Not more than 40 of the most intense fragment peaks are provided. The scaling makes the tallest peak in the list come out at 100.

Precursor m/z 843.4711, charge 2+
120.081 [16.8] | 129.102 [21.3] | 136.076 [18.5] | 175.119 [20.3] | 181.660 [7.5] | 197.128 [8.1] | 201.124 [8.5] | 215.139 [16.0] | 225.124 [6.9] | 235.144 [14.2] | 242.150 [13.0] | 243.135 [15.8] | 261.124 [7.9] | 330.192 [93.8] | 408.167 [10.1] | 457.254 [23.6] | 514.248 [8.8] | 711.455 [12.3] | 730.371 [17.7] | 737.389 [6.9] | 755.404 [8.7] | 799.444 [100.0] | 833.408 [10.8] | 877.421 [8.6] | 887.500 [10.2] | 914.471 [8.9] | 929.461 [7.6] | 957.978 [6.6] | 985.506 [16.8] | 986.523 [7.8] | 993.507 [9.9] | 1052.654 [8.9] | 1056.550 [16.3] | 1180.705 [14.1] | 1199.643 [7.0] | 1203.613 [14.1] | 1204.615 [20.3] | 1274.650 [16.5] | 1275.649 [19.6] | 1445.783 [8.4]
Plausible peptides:
1. KLGLAFAADPSQQLAR | confident
Modifications: none
Elemental formula: C75H124N22O22
Calculated monoisotopic mass: 1684.9261 Da
Error: +0.9 ppm
Explained intensity: 42%
Cleavages seen: 8 of 15
Measured neutral mass: 1684.928 Da
Order taken from the database: K1-L4, P10-Q12, Q13-A15
Fragment ions:
* 120.081 = Imm-F
* 175.119 = y1
* 242.150 = int GLA
* 799.444 = y7
* 887.500 = b9
* 914.471 = y8
* 985.506 = y9
* 1056.550 = y10
* 1199.643 = b12
* 1203.613 = y11
* 1204.615 = y11 iso1
* 1274.650 = y12
* 1275.649 = y12 iso1

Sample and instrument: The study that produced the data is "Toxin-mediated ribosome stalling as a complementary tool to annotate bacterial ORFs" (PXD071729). The sample under study is from Mycobacterium tuberculosis H37Rv. Enzyme: trypsin. Spectra from Orbitrap Eclipse.